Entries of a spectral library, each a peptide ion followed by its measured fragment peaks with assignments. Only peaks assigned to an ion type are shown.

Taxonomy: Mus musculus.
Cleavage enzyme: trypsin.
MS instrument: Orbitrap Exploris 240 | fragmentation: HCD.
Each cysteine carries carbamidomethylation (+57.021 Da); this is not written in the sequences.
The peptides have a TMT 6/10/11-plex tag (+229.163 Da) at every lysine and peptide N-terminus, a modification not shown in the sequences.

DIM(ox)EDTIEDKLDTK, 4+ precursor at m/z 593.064
mz=653.874; relInt=100; assignment=y7++
mz=458.274; relInt=74; assignment=b2
mz=477.316; relInt=65; assignment=y2
mz=230.167; relInt=58; assignment=whole tag
mz=605.307; relInt=53; assignment=b3
mz=531.842; relInt=38; assignment=y5++
mz=589.354; relInt=37; assignment=y6++
mz=345.192; relInt=32; assignment=b1
mz=785.375; relInt=31; assignment=b5-CH4SO
mz=849.372; relInt=29; assignment=b5
mz=644.870; relInt=26; assignment=y7-H2O++
mz=710.415; relInt=24; assignment=y8++
mz=932.408; relInt=23; assignment=b6-H2O
mz=950.418; relInt=22; assignment=b6
mz=430.280; relInt=21; assignment=a2
mz=376.270; relInt=20; assignment=y1
mz=602.326; relInt=19; assignment=int. EDK
mz=541.310; relInt=18; assignment=b3-CH4SO
mz=705.422; relInt=17; assignment=y4
mz=734.347; relInt=17; assignment=b4
mz=760.938; relInt=15; assignment=y9++
mz=670.351; relInt=14; assignment=b4-CH4SO
mz=715.406; relInt=10; assignment=int. IEDK
mz=217.079; relInt=9; assignment=int. DT
mz=574.331; relInt=9; assignment=y3-H2O
mz=199.068; relInt=8; assignment=int. DT-H2O
Confidence: secure

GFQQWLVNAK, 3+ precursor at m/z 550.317
mz=690.365; relInt=100; assignment=b4
mz=159.089; relInt=83; assignment=W immonium
mz=561.347; relInt=52; assignment=y3
mz=562.310; relInt=46; assignment=b3
mz=660.414; relInt=34; assignment=y4
mz=876.442; relInt=26; assignment=b5
mz=376.270; relInt=26; assignment=y1
mz=447.306; relInt=23; assignment=y2
mz=434.253; relInt=22; assignment=b2
mz=662.371; relInt=20; assignment=a4
mz=230.166; relInt=18; assignment=whole tag
mz=848.447; relInt=12; assignment=a5
mz=773.497; relInt=9; assignment=y5
mz=544.320; relInt=7; assignment=y7++
mz=534.314; relInt=7; assignment=a3
mz=406.258; relInt=6; assignment=a2
mz=989.524; relInt=5; assignment=b6
mz=643.386; relInt=5; assignment=y4-NH3
mz=120.079; relInt=4; assignment=F immonium
mz=287.187; relInt=3; assignment=b1
Confidence: secure

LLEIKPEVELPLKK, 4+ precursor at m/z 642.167
mz=230.166; relInt=100; assignment=whole tag
mz=943.654; relInt=59; assignment=y4
mz=755.966; relInt=57; assignment=y9++
mz=528.357; relInt=55; assignment=b5++
mz=585.372; relInt=50; assignment=b3
mz=472.332; relInt=46; assignment=y4++
mz=755.455; relInt=42; assignment=b9++
mz=343.249; relInt=31; assignment=b1
mz=698.452; relInt=28; assignment=b4
mz=376.270; relInt=25; assignment=y1
mz=1510.933; relInt=18; assignment=y9
mz=315.254; relInt=17; assignment=a1
mz=528.870; relInt=17; assignment=y5++
mz=811.997; relInt=16; assignment=b10++
mz=456.332; relInt=15; assignment=b2
mz=690.937; relInt=13; assignment=b8++
mz=733.520; relInt=12; assignment=y2
Confidence: secure

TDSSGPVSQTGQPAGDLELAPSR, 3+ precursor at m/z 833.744
mz=677.319; relInt=100; assignment=b5
mz=1125.570; relInt=94; assignment=y11
mz=873.436; relInt=47; assignment=b7
mz=845.442; relInt=39; assignment=a7
mz=785.438; relInt=32; assignment=y7
mz=359.198; relInt=26; assignment=y3
mz=230.166; relInt=23; assignment=whole tag
mz=957.480; relInt=22; assignment=y9
mz=543.315; relInt=19; assignment=y5
mz=430.234; relInt=18; assignment=y4
mz=1028.518; relInt=17; assignment=y10
mz=960.466; relInt=17; assignment=b8
mz=341.140; relInt=15; assignment=int. PAGD
mz=942.456; relInt=14; assignment=b8-H2O
mz=672.358; relInt=14; assignment=y6
mz=620.297; relInt=12; assignment=b4
mz=141.100; relInt=11; assignment=int. PA-CO
mz=159.074; relInt=10; assignment=int. TG
mz=1310.647; relInt=10; assignment=y13
mz=774.370; relInt=10; assignment=b6
mz=446.239; relInt=9; assignment=b2
mz=533.270; relInt=9; assignment=b3
mz=175.116; relInt=9; assignment=y1
mz=1088.523; relInt=9; assignment=b9
mz=216.095; relInt=8; assignment=int. SQ
mz=169.095; relInt=8; assignment=int. PA
mz=1374.653; relInt=8; assignment=b12
mz=1107.560; relInt=7; assignment=y11-H2O
mz=342.172; relInt=7; assignment=y3-NH3
mz=287.131; relInt=6; assignment=int. QTG
mz=659.312; relInt=6; assignment=b5-H2O
mz=1070.516; relInt=6; assignment=b9-H2O
mz=185.089; relInt=6; assignment=int. PS
Confidence: secure